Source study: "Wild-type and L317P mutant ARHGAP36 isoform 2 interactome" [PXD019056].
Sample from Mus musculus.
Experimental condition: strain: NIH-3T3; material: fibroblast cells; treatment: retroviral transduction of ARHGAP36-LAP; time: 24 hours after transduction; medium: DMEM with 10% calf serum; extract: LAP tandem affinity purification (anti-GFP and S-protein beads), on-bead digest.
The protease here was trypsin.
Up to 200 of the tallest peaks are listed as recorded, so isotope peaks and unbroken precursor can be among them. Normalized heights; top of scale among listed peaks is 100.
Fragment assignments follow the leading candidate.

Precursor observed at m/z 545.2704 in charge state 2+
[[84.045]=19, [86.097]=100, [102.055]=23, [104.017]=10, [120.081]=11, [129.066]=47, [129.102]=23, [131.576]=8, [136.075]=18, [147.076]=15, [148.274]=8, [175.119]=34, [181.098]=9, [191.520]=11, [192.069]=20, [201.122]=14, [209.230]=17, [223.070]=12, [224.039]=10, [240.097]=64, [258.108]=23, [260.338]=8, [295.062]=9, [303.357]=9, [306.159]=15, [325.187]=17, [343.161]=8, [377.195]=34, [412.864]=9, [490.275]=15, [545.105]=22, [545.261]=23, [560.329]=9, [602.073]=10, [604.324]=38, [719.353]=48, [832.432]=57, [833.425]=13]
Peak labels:
175.119,y1 +R
306.159,y2 +M
377.195,y3 +A
490.275,y4 +L
604.324,y5 +N
719.353,y6 +D
832.432,y7 +I
258.108,b2 +EQ
240.097,b2-H2O
102.055,a1
343.161,internal-IDN
84.045,imm E-H2O
86.097,imm L/I
Top candidate: EQIDNLAMR
Certainty: 0.99
Theoretical neutral mass: 1088.5284 Da
Error: -2.0 ppm
Cleavages seen: 7 of 8
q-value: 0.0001
Source protein: E3 ubiquitin-protein ligase RLIM (Rlim, Q9WTV7)
Taxon: Mus musculus